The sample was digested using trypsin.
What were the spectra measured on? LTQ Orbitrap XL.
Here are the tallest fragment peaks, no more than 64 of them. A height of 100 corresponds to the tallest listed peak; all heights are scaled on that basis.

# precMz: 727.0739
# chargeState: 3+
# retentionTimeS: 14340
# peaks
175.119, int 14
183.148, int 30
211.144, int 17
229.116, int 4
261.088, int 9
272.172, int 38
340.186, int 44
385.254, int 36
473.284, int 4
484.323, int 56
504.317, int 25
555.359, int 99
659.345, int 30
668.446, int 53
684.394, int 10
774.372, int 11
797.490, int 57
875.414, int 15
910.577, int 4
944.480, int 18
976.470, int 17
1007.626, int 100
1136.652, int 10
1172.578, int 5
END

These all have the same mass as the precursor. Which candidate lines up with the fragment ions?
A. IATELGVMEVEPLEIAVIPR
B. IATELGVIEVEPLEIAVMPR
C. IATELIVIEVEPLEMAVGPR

Answer: A (IATELGVMEVEPLEIAVIPR).

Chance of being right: 99%
What each peak is: y1 at 175.12; y2 at 272.17; y3 at 385.25; y4 at 484.32; y5 at 555.36; y6 at 668.45; y7 at 797.49; y8 at 910.58; y9 at 1007.63; y9^2 at 504.32; y10 at 1136.65; b7 at 684.39; b9 at 944.48; b11 at 1172.58; int. PL-28 at 183.15; int. PL at 211.14; int. EV at 229.12; int. ME at 261.09; int. EPL at 340.19